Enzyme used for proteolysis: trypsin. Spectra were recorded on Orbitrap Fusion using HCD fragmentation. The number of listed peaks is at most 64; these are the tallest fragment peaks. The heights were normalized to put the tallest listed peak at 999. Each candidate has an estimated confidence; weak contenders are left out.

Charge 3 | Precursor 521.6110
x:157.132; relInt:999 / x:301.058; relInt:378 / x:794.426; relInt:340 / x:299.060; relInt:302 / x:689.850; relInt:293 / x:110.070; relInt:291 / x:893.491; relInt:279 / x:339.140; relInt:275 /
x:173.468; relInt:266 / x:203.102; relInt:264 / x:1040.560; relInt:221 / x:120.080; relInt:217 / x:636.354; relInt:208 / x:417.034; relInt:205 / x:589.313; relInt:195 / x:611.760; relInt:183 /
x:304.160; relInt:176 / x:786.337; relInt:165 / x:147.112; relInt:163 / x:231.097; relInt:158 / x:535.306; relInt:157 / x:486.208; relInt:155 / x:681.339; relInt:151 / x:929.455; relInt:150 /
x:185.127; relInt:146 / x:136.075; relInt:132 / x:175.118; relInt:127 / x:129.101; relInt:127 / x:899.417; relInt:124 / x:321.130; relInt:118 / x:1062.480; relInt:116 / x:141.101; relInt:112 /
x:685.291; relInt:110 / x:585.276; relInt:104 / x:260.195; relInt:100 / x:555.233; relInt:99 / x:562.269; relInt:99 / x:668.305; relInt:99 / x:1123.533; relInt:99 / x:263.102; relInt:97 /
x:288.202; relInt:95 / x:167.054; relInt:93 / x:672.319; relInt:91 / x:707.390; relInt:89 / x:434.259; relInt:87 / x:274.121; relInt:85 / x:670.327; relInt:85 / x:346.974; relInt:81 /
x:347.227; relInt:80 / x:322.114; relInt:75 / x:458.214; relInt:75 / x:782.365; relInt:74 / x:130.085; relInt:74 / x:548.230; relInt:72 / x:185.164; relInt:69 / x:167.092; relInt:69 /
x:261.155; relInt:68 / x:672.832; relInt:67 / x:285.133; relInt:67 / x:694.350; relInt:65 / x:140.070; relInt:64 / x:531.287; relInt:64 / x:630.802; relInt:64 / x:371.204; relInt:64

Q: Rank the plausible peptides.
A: {"AISNHFVSATTSSLK": "very high, 99%"}

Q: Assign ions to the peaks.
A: 110.070 (immonium H), 120.080 (immonium F), 129.101 (y(1)-H2O), 130.085 (y(1)-NH3), 147.112 (y(1)), 157.132 (a(2)), 185.127 (b(2)), 203.102 (internal TT), 260.195 (y(2)), 285.133 (internal HF), 321.130 (internal SNH-H2O), 339.140 (internal SNH), 347.227 (y(3)), 434.259 (y(4)), 486.208 (internal SNHF), 535.306 (y(5)), 589.313 (y(11)^2+), 636.354 (y(6)), 670.327 (b(6)), 681.339 (y(13)-NH3^2+), 689.850 (y(13)^2+), 707.390 (y(7)), 794.426 (y(8)), 893.491 (y(9)), 1040.560 (y(10))
Probable co-eluting peptide: TELC[Carbamidomethyl]YLTHEDER, charge 3, m/z 522.57; its peaks: 175.118 (y(1)), 231.097 (b(2)), 304.160 (y(2)), 548.230 (y(4)), 685.291 (y(5)), 786.337 (y(6)), 899.417 (y(7)), 1062.480 (y(8))